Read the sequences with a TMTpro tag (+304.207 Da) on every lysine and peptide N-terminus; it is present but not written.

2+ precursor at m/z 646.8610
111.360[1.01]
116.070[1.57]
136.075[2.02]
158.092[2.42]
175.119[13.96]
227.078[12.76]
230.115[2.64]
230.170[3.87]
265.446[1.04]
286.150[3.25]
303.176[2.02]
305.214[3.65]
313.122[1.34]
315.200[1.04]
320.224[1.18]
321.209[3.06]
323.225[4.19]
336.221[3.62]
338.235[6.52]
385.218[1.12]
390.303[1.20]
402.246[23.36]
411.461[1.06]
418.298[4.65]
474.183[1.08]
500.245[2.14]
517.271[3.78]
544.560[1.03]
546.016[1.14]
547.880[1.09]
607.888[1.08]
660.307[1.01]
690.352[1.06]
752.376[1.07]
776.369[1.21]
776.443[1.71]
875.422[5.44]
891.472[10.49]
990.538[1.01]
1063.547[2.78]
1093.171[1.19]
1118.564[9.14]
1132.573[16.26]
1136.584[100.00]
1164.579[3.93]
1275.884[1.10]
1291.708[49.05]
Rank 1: ITQEDVQR
Confidence: 99%
Mods: only the fixed ones | Molecular formula: C48[13C]7H94N14[15N]2O19 | Calculated monoisotopic mass: 1291.7057 Da | Precursor error: +1.4 ppm | Explained intensity: 25% | Bond coverage: 5 of 7 | Precursor neutral mass: 1291.707 Da | Order not fixed by the main ion series: T2-E4
Interpreted peaks: 402.246 y3, 175.119 y1, 891.472 b5, 875.422 y7, 418.298 b1, 517.271 y4, 305.214 cleaved tag, 286.150 y2-NH3, 158.092 y1-NH3, 500.245 y4-NH3, 303.176 y2, 776.443 b4, 390.303 a1, 385.218 y3-NH3, 474.183 int(TQED), 990.538 b6

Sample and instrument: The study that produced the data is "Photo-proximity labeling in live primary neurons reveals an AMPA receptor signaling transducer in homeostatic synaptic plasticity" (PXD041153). Photo-proximity labeling with antibody-conjugated flavin photocatalysts was used in live primary rat neurons to biotinylate and recover proteins near the GluA1 subunit of AMPA receptors. Enriched proteins were quantified by TMT multiplexed proteomics to find interactors, leading to a calcium sensor involved in homeostatic plasticity. Recorded for this sample: organism: Rattus norvegicus; material: primary neurons. The protein sample was treated with trypsin for digestion. The mass spectrometer was Orbitrap Exploris 480. Processing: isotope clusters collapsed and converted to charge 1; other peaks left as measured.